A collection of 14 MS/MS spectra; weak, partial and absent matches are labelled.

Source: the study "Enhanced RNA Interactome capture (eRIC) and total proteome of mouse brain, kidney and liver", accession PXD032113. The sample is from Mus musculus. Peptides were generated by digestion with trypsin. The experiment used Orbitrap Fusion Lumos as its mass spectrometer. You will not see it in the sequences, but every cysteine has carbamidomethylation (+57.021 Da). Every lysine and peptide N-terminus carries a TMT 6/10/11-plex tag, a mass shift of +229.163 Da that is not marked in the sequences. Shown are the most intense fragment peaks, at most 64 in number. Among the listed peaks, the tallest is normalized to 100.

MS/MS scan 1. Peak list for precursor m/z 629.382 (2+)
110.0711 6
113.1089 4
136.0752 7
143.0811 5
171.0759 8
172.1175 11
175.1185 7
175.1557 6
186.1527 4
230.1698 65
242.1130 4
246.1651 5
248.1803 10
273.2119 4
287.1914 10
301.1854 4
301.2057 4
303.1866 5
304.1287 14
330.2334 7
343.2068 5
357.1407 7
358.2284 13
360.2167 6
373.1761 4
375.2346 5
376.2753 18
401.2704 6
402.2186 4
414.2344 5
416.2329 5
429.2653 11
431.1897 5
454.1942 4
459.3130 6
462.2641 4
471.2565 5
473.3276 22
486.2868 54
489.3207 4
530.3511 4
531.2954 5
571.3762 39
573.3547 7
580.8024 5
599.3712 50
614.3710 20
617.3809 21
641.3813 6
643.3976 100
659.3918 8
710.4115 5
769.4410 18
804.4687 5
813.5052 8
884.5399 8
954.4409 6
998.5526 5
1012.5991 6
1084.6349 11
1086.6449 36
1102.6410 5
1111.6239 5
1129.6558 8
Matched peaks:
m/z 230.1698: cleaved tag
m/z 486.2868: b4
m/z 599.3712: b5
m/z 571.3762: a5
m/z 769.4410: b7
m/z 376.2753: y1
m/z 358.2284: b2
m/z 429.2653: b3
m/z 287.1914: b1
m/z 659.3918: y4
m/z 330.2334: a2
m/z 401.2704: a3
m/z 641.3813: y4-H2O
m/z 489.3207: y2
Top hit: GAAGLP(ox)GP(ox)K (moderate, 75%)
Precursor neutral mass: 1256.749 Da

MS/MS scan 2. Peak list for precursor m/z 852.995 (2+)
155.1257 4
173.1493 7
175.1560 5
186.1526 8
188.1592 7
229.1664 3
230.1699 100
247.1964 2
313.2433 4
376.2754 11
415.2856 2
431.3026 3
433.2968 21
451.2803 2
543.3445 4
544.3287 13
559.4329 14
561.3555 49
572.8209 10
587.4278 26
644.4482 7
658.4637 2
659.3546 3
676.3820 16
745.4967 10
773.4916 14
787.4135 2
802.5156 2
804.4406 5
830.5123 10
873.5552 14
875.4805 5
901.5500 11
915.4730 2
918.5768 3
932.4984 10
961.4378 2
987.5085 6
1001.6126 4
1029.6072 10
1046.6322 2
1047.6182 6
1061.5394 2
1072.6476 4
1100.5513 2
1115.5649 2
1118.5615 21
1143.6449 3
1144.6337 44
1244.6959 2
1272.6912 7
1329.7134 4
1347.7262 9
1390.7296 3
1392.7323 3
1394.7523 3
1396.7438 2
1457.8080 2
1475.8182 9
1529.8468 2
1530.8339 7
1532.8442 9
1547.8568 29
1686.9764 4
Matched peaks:
m/z 230.1699: cleaved tag
m/z 561.3555: y3
m/z 1144.6337: b7
m/z 587.4278: b1
m/z 433.2968: y2
m/z 1118.5615: y9
m/z 676.3820: y4
m/z 559.4329: a1
m/z 773.4916: b3
m/z 873.5552: a5
m/z 544.3287: y3-NH3
m/z 376.2754: y1
m/z 901.5500: b5
m/z 745.4967: a3
m/z 1029.6072: b6
m/z 830.5123: b4
m/z 932.4984: y7
m/z 572.8209: b7^2
m/z 644.4482: b2
m/z 1272.6912: b8
m/z 804.4406: y5
m/z 875.4805: y6
m/z 543.3445: y3-H2O
m/z 1329.7134: b9
m/z 1001.6126: a6
m/z 659.3546: y4-NH3
m/z 915.4730: y7-NH3
m/z 1244.6959: a8
m/z 787.4135: y5-NH3
m/z 415.2856: y2-H2O
m/z 1100.5513: y9-H2O
m/z 1061.5394: y8
m/z 451.2803: b5^2
m/z 802.5156: a4
Top hit: KGEGAQN(deam)QGK (very strong, 99%)
Protein: Ribosome-binding protein 1 (Rrbp1, Q99PL5); Species: Mus musculus; Precursor neutral mass: 1703.975 Da

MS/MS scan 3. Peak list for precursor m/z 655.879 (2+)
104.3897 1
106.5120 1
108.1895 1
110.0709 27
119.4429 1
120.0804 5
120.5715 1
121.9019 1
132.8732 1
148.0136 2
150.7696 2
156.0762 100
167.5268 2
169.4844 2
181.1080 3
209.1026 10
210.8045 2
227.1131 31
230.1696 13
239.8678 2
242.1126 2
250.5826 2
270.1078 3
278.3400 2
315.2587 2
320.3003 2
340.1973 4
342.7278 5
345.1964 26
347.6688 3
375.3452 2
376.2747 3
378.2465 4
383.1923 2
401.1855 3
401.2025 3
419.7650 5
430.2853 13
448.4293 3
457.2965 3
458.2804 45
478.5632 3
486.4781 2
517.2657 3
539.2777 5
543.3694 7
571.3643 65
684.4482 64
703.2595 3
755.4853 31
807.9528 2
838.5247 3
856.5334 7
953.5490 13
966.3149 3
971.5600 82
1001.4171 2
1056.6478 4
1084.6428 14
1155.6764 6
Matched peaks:
m/z 156.0762: y1
m/z 971.5600: b7
m/z 571.3643: b3
m/z 684.4482: b4
m/z 458.2804: b2
m/z 227.1131: y2
m/z 755.4853: b5
m/z 110.0709: imm H
m/z 345.1964: b1
m/z 1084.6428: b8
m/z 953.5490: b7-H2O
m/z 430.2853: a2
m/z 230.1696: cleaved tag
m/z 209.1026: y2-H2O
m/z 543.3694: a3
m/z 856.5334: b6
m/z 1155.6764: b9
m/z 340.1973: y3
m/z 1056.6478: a8
m/z 838.5247: b6-H2O
m/z 401.2025: int. LATD
Top hit: DIILATDLAH (very strong, 99%)
Precursor neutral mass: 1309.743 Da

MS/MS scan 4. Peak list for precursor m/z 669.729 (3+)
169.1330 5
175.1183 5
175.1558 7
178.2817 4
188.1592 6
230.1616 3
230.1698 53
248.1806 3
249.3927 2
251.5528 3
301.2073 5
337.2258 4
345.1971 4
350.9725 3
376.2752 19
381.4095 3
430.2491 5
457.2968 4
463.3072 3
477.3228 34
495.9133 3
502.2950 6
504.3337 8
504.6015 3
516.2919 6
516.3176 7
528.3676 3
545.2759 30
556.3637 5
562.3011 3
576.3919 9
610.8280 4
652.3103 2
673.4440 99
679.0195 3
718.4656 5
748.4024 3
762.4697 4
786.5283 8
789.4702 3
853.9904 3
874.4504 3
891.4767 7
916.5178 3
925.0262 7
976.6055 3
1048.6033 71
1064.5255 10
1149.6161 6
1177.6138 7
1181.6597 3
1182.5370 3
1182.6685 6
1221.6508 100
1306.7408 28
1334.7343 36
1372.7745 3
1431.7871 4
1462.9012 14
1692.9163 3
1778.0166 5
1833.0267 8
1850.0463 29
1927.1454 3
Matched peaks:
m/z 1221.6508: b6
m/z 673.4440: y4
m/z 230.1698: cleaved tag
m/z 1334.7343: b7
m/z 477.3228: y2
m/z 545.2759: b3
m/z 1306.7408: a7
m/z 376.2752: y1
m/z 1462.9012: y8
m/z 576.3919: y3
m/z 786.5283: y5
m/z 516.2919: b5^2
m/z 430.2491: b2
m/z 301.2073: b1
m/z 337.2258: y4^2
m/z 1431.7871: b8
m/z 230.1616: y2-H2O^2
m/z 976.6055: y6
m/z 789.4702: y9^2
m/z 853.9904: y10^2
Top hit: AEDKEW(kyn)IPVTK (strong, 90%)
Protein: Small ribosomal subunit protein uS5 (Rps2, P25444); Species: Mus musculus; Precursor neutral mass: 2006.165 Da

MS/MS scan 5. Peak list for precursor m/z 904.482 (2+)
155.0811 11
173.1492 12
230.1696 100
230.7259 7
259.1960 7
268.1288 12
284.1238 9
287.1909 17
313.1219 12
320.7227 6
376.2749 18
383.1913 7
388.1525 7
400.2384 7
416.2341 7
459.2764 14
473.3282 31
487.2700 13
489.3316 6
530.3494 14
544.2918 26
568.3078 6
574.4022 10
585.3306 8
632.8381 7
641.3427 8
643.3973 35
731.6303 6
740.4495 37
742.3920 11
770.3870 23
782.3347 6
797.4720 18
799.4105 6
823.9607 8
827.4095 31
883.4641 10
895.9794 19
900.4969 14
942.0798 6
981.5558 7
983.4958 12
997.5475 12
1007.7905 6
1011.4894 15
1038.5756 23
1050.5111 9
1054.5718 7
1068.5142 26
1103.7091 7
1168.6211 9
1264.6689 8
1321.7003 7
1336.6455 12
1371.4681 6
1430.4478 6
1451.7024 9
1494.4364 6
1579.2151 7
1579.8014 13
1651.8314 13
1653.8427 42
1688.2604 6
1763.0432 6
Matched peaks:
m/z 230.1696: cleaved tag
m/z 740.4495: y5
m/z 643.3973: y4
m/z 473.3282: y2
m/z 1068.5142: b10
m/z 797.4720: y6
m/z 376.2749: y1
m/z 287.1909: b1
m/z 1011.4894: b9
m/z 530.3494: y3
m/z 983.4958: a9
m/z 268.1288: int. GPP(ox)
m/z 1050.5111: b10-H2O
m/z 284.1238: int. PGE
m/z 259.1960: a1
Top hit: GTPGEPGADGPP(ox)GPK (moderate, 75%)
Precursor neutral mass: 1806.949 Da

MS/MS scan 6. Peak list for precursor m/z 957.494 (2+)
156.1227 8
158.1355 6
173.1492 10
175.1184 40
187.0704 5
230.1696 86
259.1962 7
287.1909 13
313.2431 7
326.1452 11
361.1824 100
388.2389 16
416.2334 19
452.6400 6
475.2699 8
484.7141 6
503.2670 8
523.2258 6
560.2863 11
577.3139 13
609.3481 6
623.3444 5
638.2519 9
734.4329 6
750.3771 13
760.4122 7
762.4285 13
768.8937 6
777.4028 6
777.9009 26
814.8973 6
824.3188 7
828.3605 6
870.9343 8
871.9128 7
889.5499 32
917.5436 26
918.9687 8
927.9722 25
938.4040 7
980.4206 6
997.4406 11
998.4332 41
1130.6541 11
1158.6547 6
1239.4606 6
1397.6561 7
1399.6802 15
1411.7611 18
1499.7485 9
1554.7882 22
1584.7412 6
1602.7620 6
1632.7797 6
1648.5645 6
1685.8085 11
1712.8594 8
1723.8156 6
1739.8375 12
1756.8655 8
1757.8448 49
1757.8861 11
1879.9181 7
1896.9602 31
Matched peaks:
m/z 361.1824: y3
m/z 230.1696: cleaved tag
m/z 175.1184: y1
m/z 889.5499: a5
m/z 917.5436: b5
m/z 416.2334: b2
m/z 388.2389: a2
m/z 287.1909: b1
m/z 560.2863: b4
m/z 1130.6541: a8
m/z 997.4406: y10
m/z 503.2670: b3
m/z 475.2699: a3
m/z 259.1962: a1
m/z 777.4028: b12^2
m/z 980.4206: y10-NH3
m/z 523.2258: int. P(ox)GASGH
m/z 1158.6547: b8
m/z 768.8937: b12-NH3^2
m/z 623.3444: b9^2
Top hit: GESGKP(ox)GASGHNGER (moderate, 70%)
Precursor neutral mass: 1912.973 Da

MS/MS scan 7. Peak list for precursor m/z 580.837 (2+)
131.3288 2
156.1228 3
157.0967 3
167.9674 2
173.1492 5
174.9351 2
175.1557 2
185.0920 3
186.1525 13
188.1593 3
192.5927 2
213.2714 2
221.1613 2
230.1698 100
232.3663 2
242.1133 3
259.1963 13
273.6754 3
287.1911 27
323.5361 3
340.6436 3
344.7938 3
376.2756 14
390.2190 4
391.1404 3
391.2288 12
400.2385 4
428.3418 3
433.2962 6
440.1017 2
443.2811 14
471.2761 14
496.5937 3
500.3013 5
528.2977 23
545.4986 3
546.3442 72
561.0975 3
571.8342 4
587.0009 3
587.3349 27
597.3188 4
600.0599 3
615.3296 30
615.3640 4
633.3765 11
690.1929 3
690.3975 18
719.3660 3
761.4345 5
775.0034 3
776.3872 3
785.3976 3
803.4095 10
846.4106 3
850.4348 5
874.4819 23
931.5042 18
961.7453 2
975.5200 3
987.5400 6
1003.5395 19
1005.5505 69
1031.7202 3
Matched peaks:
m/z 230.1698: cleaved tag
m/z 546.3442: y3
m/z 615.3296: b5
m/z 587.3349: a5
m/z 287.1911: b1
m/z 874.4819: y7
m/z 528.2977: b4
m/z 690.3975: y5
m/z 376.2756: y1
m/z 443.2811: a3
m/z 471.2761: b3
m/z 259.1963: a1
m/z 633.3765: y4
m/z 433.2962: y2
m/z 500.3013: a4
m/z 761.4345: y6
m/z 571.8342: parent-H2O^2
m/z 400.2385: b2
m/z 597.3188: b5-H2O
m/z 615.3640: y4-H2O
m/z 242.1133: int. P(ox)AG
m/z 157.0967: int. P(ox)A-CO
m/z 785.3976: b7
m/z 185.0920: int. P(ox)A
Top hit: GP(ox)AGSP(ox)GK (strong, 90%)
Protein: Collagen alpha-2(I) chain (Col1a2, Q01149); Species: Mus musculus; Precursor neutral mass: 1159.659 Da

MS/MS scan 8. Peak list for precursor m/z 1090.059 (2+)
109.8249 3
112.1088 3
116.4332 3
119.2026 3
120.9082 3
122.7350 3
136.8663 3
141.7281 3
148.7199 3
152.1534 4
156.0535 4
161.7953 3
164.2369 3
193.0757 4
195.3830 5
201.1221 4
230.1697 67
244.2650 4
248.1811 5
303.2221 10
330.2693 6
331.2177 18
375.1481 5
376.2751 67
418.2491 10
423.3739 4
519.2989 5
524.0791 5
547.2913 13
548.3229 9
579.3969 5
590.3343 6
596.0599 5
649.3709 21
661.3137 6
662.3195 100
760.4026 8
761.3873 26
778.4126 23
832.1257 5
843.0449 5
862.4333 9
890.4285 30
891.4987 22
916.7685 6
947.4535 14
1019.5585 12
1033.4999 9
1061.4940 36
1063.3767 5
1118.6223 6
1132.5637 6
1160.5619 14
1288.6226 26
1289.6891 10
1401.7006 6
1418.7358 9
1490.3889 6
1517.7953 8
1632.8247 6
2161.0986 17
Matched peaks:
m/z 662.3195: b4
m/z 376.2751: y1
m/z 230.1697: cleaved tag
m/z 1061.4940: b8
m/z 890.4285: b6
m/z 1288.6226: b10
m/z 761.3873: b5
m/z 778.4126: y5
m/z 891.4987: y6
m/z 649.3709: y4
m/z 331.2177: b1
m/z 1160.5619: b9
m/z 947.4535: b7
m/z 547.2913: b3
m/z 1019.5585: y7
m/z 1289.6891: y10
m/z 303.2221: a1
m/z 418.2491: b2
m/z 1033.4999: a8
m/z 548.3229: y3
m/z 1418.7358: y11
m/z 862.4333: a6
m/z 760.4026: y5-H2O
m/z 1517.7953: y12
m/z 1401.7006: b11
m/z 1132.5637: a9
m/z 1118.6223: y8
m/z 1632.8247: y13
m/z 519.2989: a3
Top hit: TSEDVEGNVQLETGDK (very strong, 99%)
Protein: Cold shock domain-containing protein E1 (Csde1, Q91W50); Species: Mus musculus; Precursor neutral mass: 2178.103 Da

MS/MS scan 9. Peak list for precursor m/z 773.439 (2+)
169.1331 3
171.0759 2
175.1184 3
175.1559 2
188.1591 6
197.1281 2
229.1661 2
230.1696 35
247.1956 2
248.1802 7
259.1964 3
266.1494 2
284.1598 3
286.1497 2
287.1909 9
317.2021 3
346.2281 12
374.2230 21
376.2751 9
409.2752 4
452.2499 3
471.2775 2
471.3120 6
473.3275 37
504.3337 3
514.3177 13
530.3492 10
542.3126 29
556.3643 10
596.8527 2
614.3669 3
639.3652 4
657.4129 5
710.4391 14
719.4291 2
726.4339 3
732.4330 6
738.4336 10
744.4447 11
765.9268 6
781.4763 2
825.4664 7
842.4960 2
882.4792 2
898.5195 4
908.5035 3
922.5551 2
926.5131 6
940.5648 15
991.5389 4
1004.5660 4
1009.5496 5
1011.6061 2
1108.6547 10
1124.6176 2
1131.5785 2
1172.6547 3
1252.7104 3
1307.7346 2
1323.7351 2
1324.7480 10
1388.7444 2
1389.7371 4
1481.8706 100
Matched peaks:
m/z 473.3275: y2
m/z 230.1696: cleaved tag
m/z 542.3126: b4
m/z 374.2230: b2
m/z 940.5648: y7-CH4SO
m/z 710.4391: a6
m/z 514.3177: a4
m/z 346.2281: a2
m/z 744.4447: y5-CH4SO
m/z 1108.6547: y9-CH4SO
m/z 738.4336: b6
m/z 556.3643: y3-CH4SO
m/z 287.1909: b1
m/z 376.2751: y1
m/z 825.4664: b7
m/z 926.5131: b8
m/z 1009.5496: b9-CH4SO
m/z 657.4129: y4-CH4SO
m/z 898.5195: a8
m/z 639.3652: b5
m/z 1004.5660: y7
m/z 1172.6547: y9
m/z 259.1964: a1
m/z 284.1598: int. PVS
m/z 452.2499: int. PAPVS
m/z 908.5035: b8-H2O
m/z 471.2775: b3
m/z 266.1494: int. PAP
m/z 1011.6061: y8-CH4SO
Top hit: GSPAPVSTM(ox)PK (very strong, 99%)
Protein: Ataxin-2 (Atxn2, O70305); Species: Mus musculus; Precursor neutral mass: 1544.863 Da

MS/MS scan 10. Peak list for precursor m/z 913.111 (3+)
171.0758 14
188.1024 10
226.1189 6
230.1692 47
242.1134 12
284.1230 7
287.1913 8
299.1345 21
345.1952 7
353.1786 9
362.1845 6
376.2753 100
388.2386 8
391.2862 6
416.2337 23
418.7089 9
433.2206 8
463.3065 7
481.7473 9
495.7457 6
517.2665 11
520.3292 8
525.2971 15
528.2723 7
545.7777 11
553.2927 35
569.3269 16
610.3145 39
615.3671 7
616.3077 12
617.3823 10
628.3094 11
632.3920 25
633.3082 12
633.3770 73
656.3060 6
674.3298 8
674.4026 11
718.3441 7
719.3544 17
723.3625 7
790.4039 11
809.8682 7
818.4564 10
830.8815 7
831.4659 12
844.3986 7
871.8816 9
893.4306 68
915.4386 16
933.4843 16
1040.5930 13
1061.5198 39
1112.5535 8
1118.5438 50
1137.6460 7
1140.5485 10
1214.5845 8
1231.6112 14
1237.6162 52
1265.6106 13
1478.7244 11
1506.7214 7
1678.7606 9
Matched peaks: no assignments
Top hit: unidentified
Precursor neutral mass: 2736.311 Da

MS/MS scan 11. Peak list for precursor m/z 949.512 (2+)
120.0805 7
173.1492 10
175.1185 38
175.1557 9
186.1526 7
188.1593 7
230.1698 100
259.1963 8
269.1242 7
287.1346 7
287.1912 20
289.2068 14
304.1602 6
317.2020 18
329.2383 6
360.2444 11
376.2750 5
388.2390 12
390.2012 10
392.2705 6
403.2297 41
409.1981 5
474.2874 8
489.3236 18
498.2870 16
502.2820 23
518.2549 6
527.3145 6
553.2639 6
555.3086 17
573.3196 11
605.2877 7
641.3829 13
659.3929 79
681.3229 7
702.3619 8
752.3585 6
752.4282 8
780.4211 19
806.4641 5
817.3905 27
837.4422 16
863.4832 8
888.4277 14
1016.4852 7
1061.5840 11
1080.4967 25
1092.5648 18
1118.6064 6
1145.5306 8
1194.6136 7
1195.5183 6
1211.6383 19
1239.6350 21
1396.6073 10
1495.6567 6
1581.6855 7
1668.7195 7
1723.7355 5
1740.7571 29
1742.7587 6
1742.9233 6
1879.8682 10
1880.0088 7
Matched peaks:
m/z 230.1698: cleaved tag
m/z 659.3929: y4
m/z 1239.6350: b11
m/z 287.1912: b1
m/z 1211.6383: a11
m/z 780.4211: b6
m/z 489.3236: y2
m/z 1092.5648: b10
m/z 555.3086: b4
m/z 498.2870: b3
m/z 837.4422: b7
m/z 641.3829: y4-H2O
m/z 1061.5840: y8
m/z 863.4832: y6
m/z 259.1963: a1
m/z 752.4282: a6
m/z 120.0805: imm F
m/z 269.1242: int. PNG
m/z 527.3145: a4
m/z 1118.6064: y9
m/z 806.4641: y5
m/z 376.2750: y1
Top hit: GPNGPQGPTGFP(ox)GP(ox)K (moderate, 75%)
Precursor neutral mass: 1897.009 Da

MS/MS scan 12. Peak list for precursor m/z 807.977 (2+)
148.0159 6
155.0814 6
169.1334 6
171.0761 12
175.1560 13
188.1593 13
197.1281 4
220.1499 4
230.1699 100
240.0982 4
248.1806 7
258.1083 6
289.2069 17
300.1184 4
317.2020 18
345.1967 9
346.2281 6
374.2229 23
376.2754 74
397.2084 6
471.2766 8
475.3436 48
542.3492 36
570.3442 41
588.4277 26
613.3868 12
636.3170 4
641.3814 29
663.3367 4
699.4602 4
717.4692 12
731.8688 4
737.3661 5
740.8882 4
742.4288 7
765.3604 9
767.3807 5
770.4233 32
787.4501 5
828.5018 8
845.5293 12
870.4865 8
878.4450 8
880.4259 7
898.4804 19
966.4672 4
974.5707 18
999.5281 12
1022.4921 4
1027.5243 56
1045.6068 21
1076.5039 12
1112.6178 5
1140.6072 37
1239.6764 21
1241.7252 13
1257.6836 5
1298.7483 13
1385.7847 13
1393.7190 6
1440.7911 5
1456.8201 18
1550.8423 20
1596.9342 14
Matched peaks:
m/z 230.1699: cleaved tag
m/z 376.2754: y1
m/z 1027.5243: b8
m/z 475.3436: y2
m/z 570.3442: b4
m/z 1140.6072: b9
m/z 542.3492: a4
m/z 770.4233: b6
m/z 641.3814: b5
m/z 588.4277: y3
m/z 374.2229: b2
m/z 1045.6068: y7
m/z 1239.6764: b10
m/z 898.4804: b7
m/z 317.2020: b1
m/z 974.5707: y6
m/z 289.2069: a1
m/z 1241.7252: y9
m/z 1298.7483: y10
m/z 717.4692: y4
m/z 845.5293: y5
m/z 613.3868: a5
m/z 999.5281: a8
m/z 471.2766: b3
m/z 828.5018: y5-NH3
m/z 870.4865: a7
m/z 742.4288: a6
m/z 169.1334: int. PV-CO
m/z 346.2281: a2
m/z 258.1083: int. EQ
m/z 397.2084: int. PVAE
m/z 155.0814: int. GP
m/z 1112.6178: a9
m/z 240.0982: int. EQ-H2O
m/z 699.4602: y4-H2O
m/z 197.1281: int. PV
Top hit: SGPVAEQEIVK (very strong, 99%)
Protein: Indolethylamine N-methyltransferase (Inmt, P40936); Species: Mus musculus; Precursor neutral mass: 1613.939 Da

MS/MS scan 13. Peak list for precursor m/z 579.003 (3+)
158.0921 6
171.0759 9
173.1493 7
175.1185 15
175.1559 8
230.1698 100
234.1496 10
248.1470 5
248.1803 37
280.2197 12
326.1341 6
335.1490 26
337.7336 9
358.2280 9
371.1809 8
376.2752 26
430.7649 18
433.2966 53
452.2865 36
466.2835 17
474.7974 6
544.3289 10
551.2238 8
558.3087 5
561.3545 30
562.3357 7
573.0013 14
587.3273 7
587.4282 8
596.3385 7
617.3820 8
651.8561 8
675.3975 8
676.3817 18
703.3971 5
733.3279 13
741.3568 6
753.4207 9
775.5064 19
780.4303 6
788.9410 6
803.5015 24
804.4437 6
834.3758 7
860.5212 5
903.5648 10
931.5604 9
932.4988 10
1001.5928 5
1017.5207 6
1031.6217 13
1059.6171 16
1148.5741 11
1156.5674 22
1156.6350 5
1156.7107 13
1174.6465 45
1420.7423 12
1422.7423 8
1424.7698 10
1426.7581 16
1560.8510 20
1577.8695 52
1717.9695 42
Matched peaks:
m/z 230.1698: cleaved tag
m/z 433.2966: y2
m/z 1174.6465: b7
m/z 561.3545: y3
m/z 376.2752: y1
m/z 803.5015: b3
m/z 775.5064: a3
m/z 430.7649: b4^2
m/z 573.0013: parent-H2O^3
m/z 1148.5741: y9
m/z 932.4988: y7
m/z 544.3289: y3-NH3
m/z 337.7336: b2^2
m/z 651.8561: b8^2
m/z 587.4282: b1
m/z 675.3975: y4
m/z 1156.6350: b7-H2O
m/z 860.5212: b4
Top hit: KSEGSP(ox)NQGK (moderate, 75%)
Precursor neutral mass: 1733.987 Da

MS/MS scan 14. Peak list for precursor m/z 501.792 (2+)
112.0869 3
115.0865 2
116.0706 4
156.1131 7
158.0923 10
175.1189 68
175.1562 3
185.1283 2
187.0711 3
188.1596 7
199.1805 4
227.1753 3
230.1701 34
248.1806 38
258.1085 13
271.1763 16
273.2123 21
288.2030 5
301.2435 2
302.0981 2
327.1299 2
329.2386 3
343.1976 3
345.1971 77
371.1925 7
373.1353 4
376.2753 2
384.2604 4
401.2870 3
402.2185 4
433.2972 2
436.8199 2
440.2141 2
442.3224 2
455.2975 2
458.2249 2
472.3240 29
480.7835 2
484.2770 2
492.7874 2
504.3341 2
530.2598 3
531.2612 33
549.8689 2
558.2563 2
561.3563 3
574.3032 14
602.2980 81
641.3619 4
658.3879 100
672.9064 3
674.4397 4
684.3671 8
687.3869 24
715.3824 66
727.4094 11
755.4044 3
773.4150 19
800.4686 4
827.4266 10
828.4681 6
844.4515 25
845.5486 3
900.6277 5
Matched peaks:
m/z 658.3879: y6
m/z 602.2980: b4
m/z 345.1971: b1
m/z 175.1189: y1
m/z 715.3824: b5
m/z 230.1701: cleaved tag
m/z 531.2612: b3
m/z 472.3240: y4
m/z 687.3869: a5
m/z 271.1763: y2-NH3
m/z 574.3032: a4
m/z 258.1085: int. GEA
m/z 158.0923: y1-NH3
m/z 371.1925: int. GEAL
m/z 828.4681: b6
m/z 288.2030: y2
m/z 199.1805: int. LI-CO
m/z 800.4686: a6
m/z 384.2604: y3-NH3
m/z 402.2185: b2
m/z 641.3619: y6-NH3
m/z 112.0869: imm R-NH3
m/z 401.2870: y3
m/z 187.0711: int. GE
m/z 227.1753: int. LI
m/z 455.2975: y4-NH3
m/z 492.7874: parent-H2O^2
m/z 185.1283: int. AL
Top hit: N(deam)GEALIR (very strong, 99%)
Protein: Epithelial splicing regulatory protein 2 (Esrp2, Q8K0G8); Species: Mus musculus; Precursor neutral mass: 1001.569 Da